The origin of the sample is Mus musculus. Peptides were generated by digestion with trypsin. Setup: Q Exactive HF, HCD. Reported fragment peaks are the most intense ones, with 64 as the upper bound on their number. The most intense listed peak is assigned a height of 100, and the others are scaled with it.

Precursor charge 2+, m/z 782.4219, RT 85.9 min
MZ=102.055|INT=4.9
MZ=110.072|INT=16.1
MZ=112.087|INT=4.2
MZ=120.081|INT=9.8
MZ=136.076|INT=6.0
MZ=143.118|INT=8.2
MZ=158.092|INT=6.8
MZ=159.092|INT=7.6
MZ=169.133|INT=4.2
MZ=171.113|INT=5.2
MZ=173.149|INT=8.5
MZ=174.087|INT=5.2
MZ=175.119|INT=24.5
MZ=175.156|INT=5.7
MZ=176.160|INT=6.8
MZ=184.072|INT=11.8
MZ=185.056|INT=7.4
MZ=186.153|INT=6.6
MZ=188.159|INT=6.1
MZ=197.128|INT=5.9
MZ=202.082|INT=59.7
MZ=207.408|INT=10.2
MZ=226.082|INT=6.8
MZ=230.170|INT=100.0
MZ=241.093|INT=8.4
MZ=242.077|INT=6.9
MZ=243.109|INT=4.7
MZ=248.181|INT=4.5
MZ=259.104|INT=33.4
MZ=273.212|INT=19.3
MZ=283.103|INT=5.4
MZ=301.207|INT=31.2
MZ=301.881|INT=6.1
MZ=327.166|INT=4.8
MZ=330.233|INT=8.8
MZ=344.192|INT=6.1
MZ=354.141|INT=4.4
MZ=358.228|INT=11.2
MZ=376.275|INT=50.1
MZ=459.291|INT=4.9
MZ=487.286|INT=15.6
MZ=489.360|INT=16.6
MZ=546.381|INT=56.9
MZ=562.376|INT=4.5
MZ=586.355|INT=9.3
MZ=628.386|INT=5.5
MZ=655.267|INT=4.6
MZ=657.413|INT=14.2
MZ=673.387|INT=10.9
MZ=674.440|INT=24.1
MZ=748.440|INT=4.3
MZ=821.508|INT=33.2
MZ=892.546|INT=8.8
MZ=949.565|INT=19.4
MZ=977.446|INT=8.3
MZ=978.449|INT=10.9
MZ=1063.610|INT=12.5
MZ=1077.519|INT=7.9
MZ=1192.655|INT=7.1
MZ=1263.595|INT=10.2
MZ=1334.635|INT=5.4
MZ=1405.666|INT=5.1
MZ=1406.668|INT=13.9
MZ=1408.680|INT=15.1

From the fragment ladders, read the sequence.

The precursor, m/z 782.4219 with charge state 2+, has neutral mass 1562.829 Da.

The y ladder begins at 19.018 (water plus a proton) and is read from the C-terminus:
y1 376.275: +357.257 = K(+229.16)
y2 489.360: +113.085 = L/I
y3 546.381: +57.021 = G
y4 674.440: +128.059 = Q
y5 821.508: +147.068 = F
y6 892.546: +71.038 = A
y7 949.565: +57.019 = G
y8 1063.610: +114.045 = N
y9 1192.655: +129.045 = E
Delta mass, final y ion to intact peptide (MH+): 371.18 = a gap that this step does not resolve

b fragments, read from the N-terminus, starting with one proton (1.007):
b2 202.082: +201.075 = tentatively N + S, order unknown
b3 259.104: +57.022 = G

Across the two ladders, b 259.104 to the complement of y 1192.655: 113.08 = L/I

These singly charged ions give only part of the sequence: [gap 201.075]GLENGAFQGLK[+229.1629]. Any L could be I.

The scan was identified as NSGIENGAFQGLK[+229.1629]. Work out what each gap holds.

- NS: calculated 201.075, observed 201.075
Total: 1562.826 Da calculated, 1562.829 Da from the precursor.

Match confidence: 99%
Labelled peaks: y1 at 376.275 | y2 at 489.360 | y3 at 546.381 | y4 at 674.440 | y5 at 821.508 | y6 at 892.546 | y7 at 949.565 | y8 at 1063.610 | y9 at 1192.655 | b2 at 202.082 | b3 at 259.104 | y4-NH3 at 657.413 | b2-H2O at 184.072 | b2-NH3 at 185.056 | b3-H2O at 241.093 | b3-NH3 at 242.077 | b7-NH3 at 655.267 | a2 at 174.087 | internal GI-CO at 143.118 | internal GI at 171.113 | internal NGA at 243.109 | imm(E) at 102.055 | imm(F) at 120.081 | cleaved tag at 230.170